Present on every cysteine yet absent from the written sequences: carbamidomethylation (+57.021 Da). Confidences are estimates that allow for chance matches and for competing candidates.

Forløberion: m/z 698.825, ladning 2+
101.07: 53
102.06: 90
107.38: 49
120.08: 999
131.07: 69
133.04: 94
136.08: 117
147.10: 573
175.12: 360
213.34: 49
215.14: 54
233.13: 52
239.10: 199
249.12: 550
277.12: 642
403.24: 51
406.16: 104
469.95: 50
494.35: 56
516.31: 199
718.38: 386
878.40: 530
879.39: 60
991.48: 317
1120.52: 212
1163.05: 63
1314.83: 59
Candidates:
  FEELCSDLLDR | 80%
  FEELCSDLIDR | 20%
Measured neutral mass: 1395.635 Da
Annotation, assuming the first: 175.12 y1, 403.24 y3, 516.31 y4, 718.38 y6, 878.40 y7, 991.48 y8, 1120.52 y9, 277.12 b2, 406.16 b3, 249.12 a2, 102.06 immonium E, 120.08 immonium F, 133.04 immonium C(cam)

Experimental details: Origin (species): Oryza sativa. The sample: material: etiolated seedlings; treatment: ethylene; dose: 10 μL/L; time: 8 h ethylene, 2-day-old seedlings; extract: GFP-Trap immunoprecipitation. Digestion enzyme: trypsin. Spectra from Q Exactive.